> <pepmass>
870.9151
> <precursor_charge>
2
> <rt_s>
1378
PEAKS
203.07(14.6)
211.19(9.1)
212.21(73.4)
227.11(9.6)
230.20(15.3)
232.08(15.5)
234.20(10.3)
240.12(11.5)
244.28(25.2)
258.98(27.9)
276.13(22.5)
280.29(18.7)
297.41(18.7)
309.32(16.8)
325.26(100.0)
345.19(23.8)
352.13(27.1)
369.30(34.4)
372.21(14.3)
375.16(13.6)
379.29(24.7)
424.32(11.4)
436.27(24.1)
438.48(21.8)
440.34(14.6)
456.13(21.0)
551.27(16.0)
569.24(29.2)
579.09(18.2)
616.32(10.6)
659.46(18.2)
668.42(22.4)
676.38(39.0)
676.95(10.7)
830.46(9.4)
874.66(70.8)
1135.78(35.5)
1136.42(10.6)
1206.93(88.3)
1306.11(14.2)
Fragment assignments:
m/z 369.30: y3
m/z 676.38: y6
m/z 874.66: y8
m/z 1135.78: y10
m/z 1206.93: y11
m/z 276.13: b2
m/z 436.27: b3
m/z 659.46: y6-NH3
m/z 258.98: b2-NH3
Candidates, best first: {"M(ox)QC(cam)VATC(cam)PTPPLPPR": "99%"}
Monoisotopic mass: 1739.8157 Da
Order not shown by the fragments: M1-Q2, T6-C7, P8-T9, P10-L12, P13-R15

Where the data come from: Biological source: Homo sapiens. Sample conditions: clinical group: normal; extract: chloroform/methanol precipitated protein, tryptic digest. Protein digestion was performed with trypsin. Instrument used: Orbitrap Eclipse. Fragment tolerance: 0.5 m/z.